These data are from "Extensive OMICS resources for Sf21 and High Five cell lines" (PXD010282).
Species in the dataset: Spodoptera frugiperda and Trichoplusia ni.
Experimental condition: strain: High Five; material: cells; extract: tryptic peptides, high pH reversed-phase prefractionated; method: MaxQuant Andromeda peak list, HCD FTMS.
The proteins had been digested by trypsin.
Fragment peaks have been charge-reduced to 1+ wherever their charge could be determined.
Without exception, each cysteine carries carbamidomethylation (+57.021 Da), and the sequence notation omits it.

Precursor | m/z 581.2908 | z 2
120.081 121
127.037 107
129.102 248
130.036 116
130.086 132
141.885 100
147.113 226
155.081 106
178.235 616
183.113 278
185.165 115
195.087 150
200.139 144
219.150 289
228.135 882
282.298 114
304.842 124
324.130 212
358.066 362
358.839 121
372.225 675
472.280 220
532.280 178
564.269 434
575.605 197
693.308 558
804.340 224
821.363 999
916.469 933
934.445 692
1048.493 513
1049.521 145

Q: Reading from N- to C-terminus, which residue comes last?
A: Lysine, K.

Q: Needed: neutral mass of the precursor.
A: Neutral mass: 1160.567 Da; formula: (m/z − 1.00728) × 2.

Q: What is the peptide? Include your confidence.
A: LNLQESESNK - confident

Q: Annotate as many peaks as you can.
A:
129.102	y1-H2O
130.086	y1-NH3
147.113	y1
200.139	a2
228.135	b2
564.269	y5
693.308	y6
804.340	y7-NH3
821.363	y7
934.445	y8
1048.493	y9